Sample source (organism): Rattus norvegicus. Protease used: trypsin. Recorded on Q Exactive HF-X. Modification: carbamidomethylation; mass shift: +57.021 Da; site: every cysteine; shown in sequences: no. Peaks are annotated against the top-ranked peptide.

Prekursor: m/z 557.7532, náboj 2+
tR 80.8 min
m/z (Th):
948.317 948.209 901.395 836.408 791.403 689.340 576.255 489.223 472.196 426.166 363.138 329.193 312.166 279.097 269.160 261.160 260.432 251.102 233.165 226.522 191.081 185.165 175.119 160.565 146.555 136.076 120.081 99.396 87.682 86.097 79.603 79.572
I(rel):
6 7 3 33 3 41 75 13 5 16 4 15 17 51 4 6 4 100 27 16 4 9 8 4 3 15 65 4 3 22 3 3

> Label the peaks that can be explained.
y1 +R: 175.119
y3 +PG: 329.193
y4 +C: 489.223
y5 +S: 576.255
y6 +I: 689.340
y7 +F: 836.408
b2 +DY: 279.097
b3 +F: 426.166
y3-NH3: 312.166
y4-NH3: 472.196
a2: 251.102
int. FI-CO: 233.165
int. FI: 261.160
imm(L/I): 86.097
imm(F): 120.081
imm(Y): 136.076

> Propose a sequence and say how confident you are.
1. DYFISCPGR | 99%

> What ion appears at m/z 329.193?
Peak at m/z 329.193, assigned y3: the last 3 residues (PGR), charge 1+.

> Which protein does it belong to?
Hemopexin (Hpx, P20059), residues 225 to 233.

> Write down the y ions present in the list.
y1, y3, y4, y5, y6 and y7.

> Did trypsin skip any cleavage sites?
No missed cleavages.